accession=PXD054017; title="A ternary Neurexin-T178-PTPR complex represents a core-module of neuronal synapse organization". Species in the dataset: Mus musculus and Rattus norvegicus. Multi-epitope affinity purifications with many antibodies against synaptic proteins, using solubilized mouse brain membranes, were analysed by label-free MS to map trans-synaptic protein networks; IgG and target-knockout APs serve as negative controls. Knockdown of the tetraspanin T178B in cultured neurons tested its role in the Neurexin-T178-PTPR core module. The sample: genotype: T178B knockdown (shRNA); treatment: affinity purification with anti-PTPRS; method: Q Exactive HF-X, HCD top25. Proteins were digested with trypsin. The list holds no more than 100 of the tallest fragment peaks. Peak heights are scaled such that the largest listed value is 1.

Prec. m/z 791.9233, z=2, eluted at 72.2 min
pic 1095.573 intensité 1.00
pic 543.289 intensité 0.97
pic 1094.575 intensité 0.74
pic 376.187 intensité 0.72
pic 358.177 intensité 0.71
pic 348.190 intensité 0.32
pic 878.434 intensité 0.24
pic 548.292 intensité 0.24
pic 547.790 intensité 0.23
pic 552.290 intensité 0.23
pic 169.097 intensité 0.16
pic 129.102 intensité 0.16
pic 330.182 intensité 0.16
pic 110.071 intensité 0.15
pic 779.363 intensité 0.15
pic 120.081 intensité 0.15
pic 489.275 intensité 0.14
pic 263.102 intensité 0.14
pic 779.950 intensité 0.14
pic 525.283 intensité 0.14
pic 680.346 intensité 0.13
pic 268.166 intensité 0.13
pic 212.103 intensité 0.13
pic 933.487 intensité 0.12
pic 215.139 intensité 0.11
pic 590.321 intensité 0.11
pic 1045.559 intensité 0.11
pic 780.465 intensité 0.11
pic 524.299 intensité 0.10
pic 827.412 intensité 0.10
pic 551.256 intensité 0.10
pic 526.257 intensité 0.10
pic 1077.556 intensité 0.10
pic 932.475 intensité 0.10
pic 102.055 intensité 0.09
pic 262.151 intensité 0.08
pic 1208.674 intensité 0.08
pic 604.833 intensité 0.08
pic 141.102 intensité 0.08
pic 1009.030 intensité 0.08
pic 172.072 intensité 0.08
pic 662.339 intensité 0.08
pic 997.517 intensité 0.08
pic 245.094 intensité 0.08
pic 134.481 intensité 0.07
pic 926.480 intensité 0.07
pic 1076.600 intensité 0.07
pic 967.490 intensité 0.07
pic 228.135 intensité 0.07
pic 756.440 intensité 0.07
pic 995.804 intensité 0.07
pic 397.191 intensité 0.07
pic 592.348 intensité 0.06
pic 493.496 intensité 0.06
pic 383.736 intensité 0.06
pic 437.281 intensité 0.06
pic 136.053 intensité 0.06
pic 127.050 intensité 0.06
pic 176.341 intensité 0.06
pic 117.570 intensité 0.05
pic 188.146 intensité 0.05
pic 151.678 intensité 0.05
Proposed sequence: (+27.99)-FSILPAVFHPGNQK (confidence 80%)
Precursor neutral mass: 1581.832 Da
Annotated peaks:
m/z 543.29: y5
m/z 680.35: y6
m/z 827.41: y7
m/z 926.48: y8
m/z 997.52: y9
m/z 1094.58: y10
m/z 547.79: y10++
m/z 263.10: b2
m/z 376.19: b3
m/z 489.28: b4
m/z 756.44: b7
m/z 129.10: y1-H2O
m/z 526.26: y5-NH3
m/z 1077.56: y10-NH3
m/z 245.09: b2-H2O
m/z 358.18: b3-H2O
m/z 348.19: a3
m/z 141.10: int(PA-CO)
m/z 169.10: int(PA)
m/z 172.07: int(GN)
m/z 268.17: int(PAV)
m/z 552.29: int(PAVFH)
m/z 110.07: imm H
m/z 120.08: imm F
m/z 548.29: y10++ 13C
m/z 1095.57: y10 13C